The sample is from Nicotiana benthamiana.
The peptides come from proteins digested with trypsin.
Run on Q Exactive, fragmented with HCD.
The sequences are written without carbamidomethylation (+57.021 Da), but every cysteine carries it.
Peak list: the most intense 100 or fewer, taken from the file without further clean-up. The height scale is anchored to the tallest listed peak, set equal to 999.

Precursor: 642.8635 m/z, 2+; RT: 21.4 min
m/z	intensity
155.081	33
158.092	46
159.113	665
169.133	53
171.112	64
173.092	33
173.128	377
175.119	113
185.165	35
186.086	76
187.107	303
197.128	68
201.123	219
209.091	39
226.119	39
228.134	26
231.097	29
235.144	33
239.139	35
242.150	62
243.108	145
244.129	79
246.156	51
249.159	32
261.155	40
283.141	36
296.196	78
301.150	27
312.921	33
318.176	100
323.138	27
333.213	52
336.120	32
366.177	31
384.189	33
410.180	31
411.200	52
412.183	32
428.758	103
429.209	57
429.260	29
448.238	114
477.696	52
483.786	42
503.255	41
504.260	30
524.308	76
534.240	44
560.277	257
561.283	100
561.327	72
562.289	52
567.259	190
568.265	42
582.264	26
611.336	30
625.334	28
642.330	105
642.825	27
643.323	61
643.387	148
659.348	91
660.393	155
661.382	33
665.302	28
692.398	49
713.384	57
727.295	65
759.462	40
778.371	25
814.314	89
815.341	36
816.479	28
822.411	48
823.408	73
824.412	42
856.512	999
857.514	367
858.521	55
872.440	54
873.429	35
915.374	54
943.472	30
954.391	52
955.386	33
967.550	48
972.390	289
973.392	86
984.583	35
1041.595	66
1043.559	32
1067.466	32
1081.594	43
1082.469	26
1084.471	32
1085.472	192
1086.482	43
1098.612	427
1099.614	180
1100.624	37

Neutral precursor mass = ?
Taking the proton mass 1.00728 off the m/z and then multiplying by 2 gives 1283.712 Da.

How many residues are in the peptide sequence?
Length: 13 residues.

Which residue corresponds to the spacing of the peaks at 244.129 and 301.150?
The gap is 57.021, which matches glycine (G), residue mass 57.021.

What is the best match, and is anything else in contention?
SVGGQPVVIDSVK (near certain)

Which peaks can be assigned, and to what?
mz,ion
158.09,internal GQ-CO
159.11,a2
169.13,internal PV-CO
186.09,internal GQ
187.11,b2
197.13,internal PV
226.12,b3-H2O
243.11,internal GGQ
244.13,b3
283.14,b4-H2O
296.20,internal PVV
301.15,b4
333.21,y3
411.20,b5-H2O
412.18,b5-NH3
428.76,y8 2+
429.21,b5
429.26,y8 2+ M+1
448.24,y4
483.79,y9-H2O 2+
524.31,internal PVVID
561.33,y5
611.34,internal PVVIDS
625.33,b7
660.39,y6
759.46,y7
856.51,y8
857.51,y8 M+1
858.52,y8 M+2
967.55,y9-NH3
984.58,y9
1041.60,y10
1081.59,y11-NH3
1098.61,y11
1099.61,y11 M+1
1100.62,y11 M+2

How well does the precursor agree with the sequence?
The mass error is +3.1 ppm, as the calculated m/z is 642.8615.

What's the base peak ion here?
m/z 856.512 is due to y8, that is, the last 8 residues (PVVIDSVK), charge 1+.

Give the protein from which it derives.
LOW QUALITY PROTEIN: glutamate-1-semialdehyde 2,1-aminomutase, chloroplastic-like (LOC107815022, A0AC58SW03, Nicotiana tabacum), residues 85 to 97.